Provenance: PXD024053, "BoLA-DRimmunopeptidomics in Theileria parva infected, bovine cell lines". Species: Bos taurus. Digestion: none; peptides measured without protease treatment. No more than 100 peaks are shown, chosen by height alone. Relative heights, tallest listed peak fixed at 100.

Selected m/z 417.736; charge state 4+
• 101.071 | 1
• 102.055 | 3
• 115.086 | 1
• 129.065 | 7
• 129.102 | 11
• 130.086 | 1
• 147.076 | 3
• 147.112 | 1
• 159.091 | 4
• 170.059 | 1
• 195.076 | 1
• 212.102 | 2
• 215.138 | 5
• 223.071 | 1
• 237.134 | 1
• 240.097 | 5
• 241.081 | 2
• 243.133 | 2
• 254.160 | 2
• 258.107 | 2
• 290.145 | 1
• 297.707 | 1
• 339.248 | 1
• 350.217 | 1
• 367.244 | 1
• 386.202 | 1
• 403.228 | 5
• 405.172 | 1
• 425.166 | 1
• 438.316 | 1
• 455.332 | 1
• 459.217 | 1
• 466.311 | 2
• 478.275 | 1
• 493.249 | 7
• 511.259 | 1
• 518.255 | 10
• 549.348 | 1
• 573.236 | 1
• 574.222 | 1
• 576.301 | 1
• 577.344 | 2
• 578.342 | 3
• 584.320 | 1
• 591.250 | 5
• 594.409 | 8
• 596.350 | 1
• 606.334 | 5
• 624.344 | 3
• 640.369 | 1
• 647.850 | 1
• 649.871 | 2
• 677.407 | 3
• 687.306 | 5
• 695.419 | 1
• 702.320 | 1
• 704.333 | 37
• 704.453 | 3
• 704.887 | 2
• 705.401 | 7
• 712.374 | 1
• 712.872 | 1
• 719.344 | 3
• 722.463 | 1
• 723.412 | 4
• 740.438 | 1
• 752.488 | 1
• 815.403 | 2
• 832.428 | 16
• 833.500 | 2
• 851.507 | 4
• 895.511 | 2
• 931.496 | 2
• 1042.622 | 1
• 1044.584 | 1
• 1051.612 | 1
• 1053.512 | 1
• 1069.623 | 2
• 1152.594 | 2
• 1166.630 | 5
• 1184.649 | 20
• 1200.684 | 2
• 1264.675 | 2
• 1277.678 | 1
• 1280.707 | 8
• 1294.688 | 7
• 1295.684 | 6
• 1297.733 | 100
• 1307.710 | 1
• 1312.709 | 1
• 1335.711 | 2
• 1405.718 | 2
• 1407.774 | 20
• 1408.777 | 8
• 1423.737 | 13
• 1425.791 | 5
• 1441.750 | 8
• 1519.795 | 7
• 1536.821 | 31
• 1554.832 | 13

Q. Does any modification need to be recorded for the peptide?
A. No, none to report.

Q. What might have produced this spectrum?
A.
1) LEQPRIVKWDRDL (99%)

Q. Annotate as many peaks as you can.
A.
1297.73	y10
704.33	y5
1536.82	b12
1407.77	y11-H2O
832.43	y6
1554.83	y12
518.26	y4
1408.78	y11-H2O isotope
1280.71	y10-NH3
594.41	int(PRIVK)
1519.80	b12-NH3
240.10	int(EQ-H2O)
403.23	y3
687.31	y5-NH3
1425.79	y11
606.33	b5-H2O
215.14	a2
159.09	Imm-W
102.06	Imm-E
624.34	b5
704.89	y11-NH3^2
258.11	int(EQ)
931.50	y7
815.40	y6-NH3
466.31	int(PRIV)
1200.68	y9
254.16	int(PR)
243.13	b2
511.26	int(EQPR)
1044.58	y8
596.35	a5
573.24	int(WDRD)
101.07	Imm-Q
640.37	y10-H2O^2
367.24	int(PRI)
386.20	y3-NH3

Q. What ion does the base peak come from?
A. Ion y10 is the peak at m/z 1297.733: the last 10 residues (PRIVKWDRDL), charge 1+.